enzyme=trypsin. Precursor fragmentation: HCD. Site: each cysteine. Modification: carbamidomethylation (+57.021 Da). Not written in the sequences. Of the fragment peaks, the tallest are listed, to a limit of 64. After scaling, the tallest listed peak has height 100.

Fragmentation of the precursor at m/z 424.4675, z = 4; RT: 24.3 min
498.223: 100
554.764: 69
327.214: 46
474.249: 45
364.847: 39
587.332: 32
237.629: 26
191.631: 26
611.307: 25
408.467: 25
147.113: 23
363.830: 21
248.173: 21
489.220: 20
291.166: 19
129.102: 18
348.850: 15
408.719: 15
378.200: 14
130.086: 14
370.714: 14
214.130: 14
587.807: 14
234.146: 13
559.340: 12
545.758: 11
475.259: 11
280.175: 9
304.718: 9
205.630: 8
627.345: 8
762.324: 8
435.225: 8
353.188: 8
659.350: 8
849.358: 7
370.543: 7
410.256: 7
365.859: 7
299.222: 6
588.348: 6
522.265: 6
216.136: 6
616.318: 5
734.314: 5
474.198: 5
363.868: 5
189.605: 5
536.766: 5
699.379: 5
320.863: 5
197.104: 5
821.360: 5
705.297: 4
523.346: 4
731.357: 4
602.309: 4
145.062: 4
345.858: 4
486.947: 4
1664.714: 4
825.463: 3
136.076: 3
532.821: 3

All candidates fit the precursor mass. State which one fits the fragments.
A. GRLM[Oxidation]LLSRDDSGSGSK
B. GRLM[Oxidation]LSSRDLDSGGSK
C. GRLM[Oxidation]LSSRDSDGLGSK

The peptide is GRLM[Oxidation]LLSRDDSGSGSK (A). b and y ions matched: 14 for A, 12 for B and 11 for C.

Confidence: almost certain
Peak assignments:
m/z 498.223: y10++
m/z 554.764: y11++
m/z 327.214: b3
m/z 474.249: b4
m/z 587.332: b5
m/z 237.629: b4++
m/z 611.307: y12++
m/z 408.467: parent-CH4SO++++
m/z 147.113: y1
m/z 489.220: y10-H2O++
m/z 291.166: y3
m/z 129.102: y1-H2O
m/z 408.719: parent-CH4SO++++ isotope
m/z 378.200: y4
m/z 130.086: y1-NH3
m/z 214.130: b2
m/z 234.146: y2
m/z 559.340: a5
m/z 545.758: y11-H2O++
m/z 299.222: a3
m/z 216.136: y2-H2O
m/z 474.198: int(SRDD)
m/z 189.605: y4++
m/z 197.104: b2-NH3
m/z 731.357: b14++
m/z 145.062: int(SG)